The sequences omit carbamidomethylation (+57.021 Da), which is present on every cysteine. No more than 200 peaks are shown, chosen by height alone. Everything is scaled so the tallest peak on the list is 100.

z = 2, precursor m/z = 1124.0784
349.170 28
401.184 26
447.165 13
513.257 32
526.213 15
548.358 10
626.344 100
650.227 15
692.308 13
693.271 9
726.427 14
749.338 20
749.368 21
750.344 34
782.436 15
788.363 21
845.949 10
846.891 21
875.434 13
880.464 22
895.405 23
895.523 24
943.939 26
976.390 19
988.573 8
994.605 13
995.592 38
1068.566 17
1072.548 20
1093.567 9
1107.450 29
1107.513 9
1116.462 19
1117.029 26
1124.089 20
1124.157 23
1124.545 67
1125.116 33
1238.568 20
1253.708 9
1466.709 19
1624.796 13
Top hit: (+42.01)-AAGSALLVGLVEEFVSGQQDSK
Estimated confidence: fairly confident
PTMs: acetylation on the N-terminus
Formula: C98H159N25O35
Calculated monoisotopic mass: 2246.1430 Da
Mass error: -0.4 ppm
Backbone bonds with an ion: 7 of 21
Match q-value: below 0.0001
Stretches of unproven order: A1-L6, V8-G9, E12-V15, S16-Q19, D20-K22
Matched peaks: 626.344 -> b7, 513.257 -> b6, 349.170 -> y3, 895.523 -> b10, 749.338 -> y7, 782.436 -> b9, 994.605 -> b11, 1107.513 -> y10-NH3

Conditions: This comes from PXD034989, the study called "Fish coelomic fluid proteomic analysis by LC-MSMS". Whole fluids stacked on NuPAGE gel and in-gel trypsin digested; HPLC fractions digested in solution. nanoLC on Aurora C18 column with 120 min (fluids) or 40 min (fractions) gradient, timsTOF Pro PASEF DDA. Enzyme: trypsin. Mass spectrometer: timsTOF Pro.